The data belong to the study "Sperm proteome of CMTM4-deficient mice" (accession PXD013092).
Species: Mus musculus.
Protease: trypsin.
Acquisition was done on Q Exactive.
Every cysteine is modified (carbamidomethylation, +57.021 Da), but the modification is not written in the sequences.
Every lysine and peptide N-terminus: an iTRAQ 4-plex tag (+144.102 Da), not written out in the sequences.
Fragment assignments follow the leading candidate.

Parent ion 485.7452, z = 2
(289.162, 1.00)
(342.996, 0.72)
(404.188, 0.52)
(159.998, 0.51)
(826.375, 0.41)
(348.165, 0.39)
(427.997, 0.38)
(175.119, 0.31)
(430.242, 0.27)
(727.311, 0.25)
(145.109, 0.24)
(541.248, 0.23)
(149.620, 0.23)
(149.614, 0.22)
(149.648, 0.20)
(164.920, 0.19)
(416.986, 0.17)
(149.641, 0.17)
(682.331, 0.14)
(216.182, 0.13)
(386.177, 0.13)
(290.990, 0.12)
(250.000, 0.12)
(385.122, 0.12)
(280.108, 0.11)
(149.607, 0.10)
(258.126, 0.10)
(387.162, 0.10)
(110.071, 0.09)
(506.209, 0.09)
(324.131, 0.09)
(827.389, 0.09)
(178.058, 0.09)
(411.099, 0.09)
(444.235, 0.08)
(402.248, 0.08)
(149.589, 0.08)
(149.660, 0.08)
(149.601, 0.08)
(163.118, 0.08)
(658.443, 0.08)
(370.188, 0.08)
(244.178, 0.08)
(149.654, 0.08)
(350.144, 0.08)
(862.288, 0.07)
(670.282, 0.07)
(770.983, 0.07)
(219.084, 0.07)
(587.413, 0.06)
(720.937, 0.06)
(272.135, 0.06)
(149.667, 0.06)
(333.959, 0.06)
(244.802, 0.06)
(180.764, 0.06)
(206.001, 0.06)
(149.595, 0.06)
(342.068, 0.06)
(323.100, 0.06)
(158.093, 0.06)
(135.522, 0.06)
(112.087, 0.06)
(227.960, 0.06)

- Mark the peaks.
  H immonium (110.07), R-NH3 immonium (112.09), whole tag (145.11), y1-NH3 (158.09), y1 (175.12), a1 (216.18), b1 (244.18), y3-NH3 (272.14), y3 (289.16), internal-GEH (324.13), y4-H2O (386.18), y4-NH3 (387.16), a3 (402.25), y4 (404.19), b3 (430.24), y5 (541.25), b5 (682.33), y7 (727.31)

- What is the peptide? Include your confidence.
  VGEHN[Deamidated]GGR - 0.99

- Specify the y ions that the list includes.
  y1, y3, y4, y5 and y7.

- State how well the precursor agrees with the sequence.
  Calculated m/z: 485.7448; error: +0.9 ppm.